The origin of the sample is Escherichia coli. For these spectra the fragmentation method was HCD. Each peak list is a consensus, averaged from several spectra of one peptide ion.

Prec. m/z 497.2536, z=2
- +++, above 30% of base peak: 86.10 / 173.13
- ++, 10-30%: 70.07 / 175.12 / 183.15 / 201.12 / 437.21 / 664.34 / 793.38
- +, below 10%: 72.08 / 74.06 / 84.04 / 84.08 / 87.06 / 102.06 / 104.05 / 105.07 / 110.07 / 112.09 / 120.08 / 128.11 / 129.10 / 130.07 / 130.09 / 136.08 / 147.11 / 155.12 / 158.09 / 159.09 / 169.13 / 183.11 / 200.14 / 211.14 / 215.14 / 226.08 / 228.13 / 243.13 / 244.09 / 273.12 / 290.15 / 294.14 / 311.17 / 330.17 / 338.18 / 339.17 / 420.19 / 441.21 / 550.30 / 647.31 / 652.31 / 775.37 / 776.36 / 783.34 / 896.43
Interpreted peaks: y_1 = 175.12; y_2 = 290.15; y_3 = 437.21; y_4 = 550.30; y_5 = 664.34; y_6 = 793.38; b_2 = 201.12; b_3 = 330.17; y_1-NH3 = 158.09; y_2-NH3 = 273.12; y_3-NH3 = 420.19; y_5-NH3 = 647.31; y_6-H2O = 775.37; y_6-NH3 = 776.36; b_2-H2O = 183.11; a_2 = 173.13; internal NL-CO = 200.14; internal IE-CO = 215.14; internal EN-H2O = 226.08; internal NL = 228.13; internal IE = 243.13; internal EN = 244.09; immonium E-H2O = 84.04; immonium L/I = 86.10; immonium N = 87.06; immonium E = 102.06; immonium R-NH3 = 112.09; immonium F = 120.08
Assignment: SIENLFDR
How sure: near certain
Runners-up: n/a
Calculated mass: 992.4927 Da; Share of listed intensity explained: 72%; Backbone bonds with an ion: 6 of 7; Stretches of unproven order: S1-I2